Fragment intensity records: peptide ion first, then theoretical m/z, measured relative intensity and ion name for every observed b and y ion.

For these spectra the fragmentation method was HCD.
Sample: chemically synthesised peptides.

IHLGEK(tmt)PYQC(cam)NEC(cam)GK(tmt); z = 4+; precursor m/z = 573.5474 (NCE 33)
433.297	1.00 <y2>
593.328	0.69 <y3>
454.282	0.56 <b6²⁺>
251.150	0.38 <b2>
648.369	0.31 <b9²⁺>
584.340	0.22 <b8²⁺>
376.276	0.21 <y1>
364.234	0.16 <b3>
722.370	0.14 <y4>
297.168	0.09 <y3²⁺>
728.384	0.08 <b10²⁺>
785.406	0.08 <b11²⁺>
502.808	0.05 <b7²⁺>
566.954	0.05 <b12³⁺>
550.298	0.04 <b5>
836.413	0.04 <y5>
849.927	0.04 <b12²⁺>
907.556	0.04 <b6>
335.541	0.03 <b7³⁺>
217.152	0.02 <y2²⁺>
421.256	0.02 <b4>
432.582	0.02 <b9³⁺>
485.925	0.02 <b10³⁺>
692.813	0.02 <y9²⁺>
523.940	0.01 <b11³⁺>

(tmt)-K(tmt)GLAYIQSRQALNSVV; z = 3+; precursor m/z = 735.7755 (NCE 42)
496.321	1.00 <b5²⁺>
414.789	0.90 <b4²⁺>
379.270	0.82 <b3²⁺>
552.863	0.55 <b6²⁺>
616.892	0.55 <b7²⁺>
322.728	0.40 <b2²⁺>
738.459	0.22 <b9²⁺>
838.006	0.20 <b11²⁺>
660.408	0.19 <b8²⁺>
828.571	0.19 <b4>
951.570	0.19 <b13²⁺>
894.548	0.15 <b12²⁺>
118.086	0.14 <y1>
217.155	0.14 <y2>
294.218	0.14 <b1²⁺>
757.534	0.14 <b3>
644.450	0.13 <b2>
802.488	0.13 <b10²⁺>
991.634	0.13 <b5>
1101.601	0.08 <y10>
1104.718	0.08 <b6>
973.543	0.06 <y9>
1214.685	0.06 <y11>
886.510	0.05 <y8>
1377.749	0.04 <y12>
1448.786	0.04 <y13>
1618.891	0.03 <y15>

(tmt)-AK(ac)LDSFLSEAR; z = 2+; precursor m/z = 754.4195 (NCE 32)
246.156	1.00 <y2>
699.424	0.79 <b4>
809.415	0.68 <y7>
175.119	0.39 <y1>
471.313	0.32 <b2>
301.207	0.29 <b1>
933.524	0.22 <b6>
584.397	0.17 <b3>
786.456	0.16 <b5>
1262.683	0.16 <b9>
1037.526	0.14 <y9>
1046.608	0.14 <b7>
924.442	0.12 <y8>
1207.632	0.12 <y10>
462.231	0.06 <y4>
1133.640	0.06 <b8>
1333.720	0.06 <b10>
575.315	0.05 <y5>
375.199	0.04 <y3>
393.732	0.04 <b5²⁺>
722.383	0.04 <y6>
523.808	0.03 <b7²⁺>
567.324	0.03 <b8²⁺>
467.266	0.02 <b6²⁺>

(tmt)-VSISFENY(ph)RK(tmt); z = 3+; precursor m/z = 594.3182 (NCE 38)
616.387	1.00 <b4>
726.858	0.90 <y9²⁺>
376.276	0.89 <y1>
445.228	0.79 <y4²⁺>
329.239	0.65 <b1>
763.455	0.58 <b5>
416.271	0.50 <b2>
529.355	0.43 <b3>
892.498	0.40 <b6>
626.800	0.31 <y7²⁺>
703.339	0.26 <b9²⁺>
583.284	0.20 <y6²⁺>
683.342	0.15 <y8²⁺>
388.207	0.13 <y3²⁺>
1006.541	0.10 <b7>
1252.593	0.09 <y7>

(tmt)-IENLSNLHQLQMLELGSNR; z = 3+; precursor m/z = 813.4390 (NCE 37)
900.499	1.00 <b6>
1013.583	0.75 <b7>
1160.609	0.59 <y10>
639.854	0.52 <b9²⁺>
1047.525	0.42 <y9>
1288.668	0.38 <y11>
575.825	0.35 <b8²⁺>
586.340	0.35 <b3>
919.467	0.34 <y8>
546.299	0.30 <y5>
786.456	0.28 <b5>
788.426	0.27 <y7>
175.119	0.26 <y1>
699.424	0.25 <b4>
1048.531	0.22 <y18²⁺>
343.254	0.20 <b1>
675.342	0.18 <y6>
760.425	0.18 <b11²⁺>
696.396	0.17 <b10²⁺>
433.215	0.16 <y4>
882.487	0.15 <b13²⁺>
472.297	0.14 <b2>
1425.727	0.10 <y12>
1150.642	0.06 <b8>
713.367	0.05 <y12²⁺>
825.945	0.05 <b12²⁺>
289.162	0.04 <y2>
376.194	0.04 <y3>
1132.599	0.04 <b18²⁺>
826.930	0.02 <y14²⁺>

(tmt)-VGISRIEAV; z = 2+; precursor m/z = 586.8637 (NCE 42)
499.344	1.00 <b3>
586.376	0.86 <b4>
371.742	0.73 <b5²⁺>
492.806	0.62 <b7²⁺>
844.489	0.60 <y8>
329.239	0.53 <b1>
386.260	0.52 <b2>
189.123	0.32 <y2>
118.086	0.31 <y1>
528.324	0.13 <b8²⁺>
674.383	0.13 <y6>
428.284	0.08 <b6²⁺>
787.467	0.04 <y7>
318.166	0.03 <y3>
742.477	0.03 <b5>
431.250	0.02 <y4>
984.604	0.02 <b7>

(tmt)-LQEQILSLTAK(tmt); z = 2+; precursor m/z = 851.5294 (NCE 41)
728.414	1.00 <b4>
343.254	0.81 <b1>
376.276	0.65 <y1>
600.355	0.65 <b3>
471.313	0.62 <b2>
841.498	0.46 <b5>
447.313	0.45 <y2>
548.361	0.45 <y3>
748.477	0.36 <y5>
861.561	0.26 <y6>
954.582	0.26 <b6>
661.445	0.19 <y4>
1041.614	0.17 <b7>
974.645	0.08 <y7>
1102.703	0.04 <y8>
1154.698	0.04 <b8>
1231.746	0.04 <y9>
1255.746	0.03 <b9>
1359.804	0.03 <y10>
1326.783	0.01 <b10>